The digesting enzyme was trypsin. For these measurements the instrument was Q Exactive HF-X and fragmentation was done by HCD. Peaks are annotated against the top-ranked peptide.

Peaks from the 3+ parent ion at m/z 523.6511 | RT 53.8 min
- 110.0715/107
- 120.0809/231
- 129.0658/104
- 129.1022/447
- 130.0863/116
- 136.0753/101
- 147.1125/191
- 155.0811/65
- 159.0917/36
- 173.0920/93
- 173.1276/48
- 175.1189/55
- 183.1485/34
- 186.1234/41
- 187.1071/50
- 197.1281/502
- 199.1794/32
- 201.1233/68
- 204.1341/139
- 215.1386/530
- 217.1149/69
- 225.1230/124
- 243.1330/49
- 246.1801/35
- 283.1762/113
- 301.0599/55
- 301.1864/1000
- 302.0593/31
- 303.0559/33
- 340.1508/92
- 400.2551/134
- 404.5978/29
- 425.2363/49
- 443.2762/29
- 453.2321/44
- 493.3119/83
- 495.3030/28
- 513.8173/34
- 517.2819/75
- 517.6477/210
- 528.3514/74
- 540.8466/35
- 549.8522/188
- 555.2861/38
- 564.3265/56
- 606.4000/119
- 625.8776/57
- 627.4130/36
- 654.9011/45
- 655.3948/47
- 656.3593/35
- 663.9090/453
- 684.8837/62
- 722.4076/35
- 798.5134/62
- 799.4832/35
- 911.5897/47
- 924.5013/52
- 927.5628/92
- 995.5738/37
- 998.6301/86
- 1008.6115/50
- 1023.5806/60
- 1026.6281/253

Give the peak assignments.
  147.11 y1 +K
  204.13 y2 +G
  301.19 y3 +P
  400.26 y4 +V
  528.35 y5 +K
  627.41 y6 +V
  493.31 y9++ +RTT
  549.85 y10++ +L
  606.40 y11++ +L
  404.60 y11+++
  663.91 y12++ +D
  243.13 b2 +EI
  129.10 y1-H2O
  130.09 y1-NH3
  186.12 y2-H2O
  187.11 y2-NH3
  283.18 y3-H2O
  540.85 y10-H2O++
  654.90 y12-H2O++
  655.39 y12-NH3++
  225.12 b2-H2O
  340.15 b3-H2O
  453.23 b4-H2O
  1023.58 b9-H2O
  625.88 b11-H2O++
  215.14 a2
  517.65 prec-H2O+++
  155.08 int(PG)
  173.13 int(TV-CO)
  197.13 int(VP)
  201.12 int(TV)

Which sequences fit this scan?
EIDLLRTTVKVPGK (almost certain, 99%)